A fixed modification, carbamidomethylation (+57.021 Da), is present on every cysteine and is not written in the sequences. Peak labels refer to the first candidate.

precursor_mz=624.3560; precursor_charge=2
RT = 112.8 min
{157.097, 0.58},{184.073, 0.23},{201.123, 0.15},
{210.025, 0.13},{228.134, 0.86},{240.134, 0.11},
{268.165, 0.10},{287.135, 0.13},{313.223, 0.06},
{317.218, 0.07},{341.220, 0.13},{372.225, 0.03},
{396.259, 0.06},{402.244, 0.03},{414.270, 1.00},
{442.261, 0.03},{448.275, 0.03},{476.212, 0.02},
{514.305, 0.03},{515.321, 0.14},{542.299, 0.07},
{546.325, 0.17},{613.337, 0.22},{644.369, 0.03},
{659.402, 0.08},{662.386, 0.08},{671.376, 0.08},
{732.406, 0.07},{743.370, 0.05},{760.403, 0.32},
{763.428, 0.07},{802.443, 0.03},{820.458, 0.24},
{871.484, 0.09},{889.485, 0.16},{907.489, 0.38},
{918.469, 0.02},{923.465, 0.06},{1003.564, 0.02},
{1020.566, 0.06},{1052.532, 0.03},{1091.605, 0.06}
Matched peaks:
| m/z | ion |
|---|---|
| 317.218 | y3 |
| 414.270 | y4 |
| 515.321 | y5 |
| 662.386 | y6 |
| 763.428 | y7 |
| 820.458 | y8 |
| 907.489 | y9 |
| 1020.566 | y10 |
| 1091.605 | y11 |
| 157.097 | b1 |
| 228.134 | b2 |
| 341.220 | b3 |
| 396.259 | y4-H2O |
| 644.369 | y6-H2O |
| 802.443 | y8-H2O |
| 889.485 | y9-H2O |
| 313.223 | a3 |
| 201.123 | internal LS |
| 268.165 | internal PGI |
Peptide candidates: {"(carb)-IALSGTFTPGIK": 0.90}
Mods: carbamylation on the N-terminus | Theoretical neutral mass: 1246.6921 Da | Intensity explained: 67% | Observed mass: 1246.697 Da

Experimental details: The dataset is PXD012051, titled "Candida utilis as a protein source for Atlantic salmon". Organism: Salmo salar. Sample details: material: blood plasma. The peptides result from digestion with trypsin. Source instrument: Q Exactive.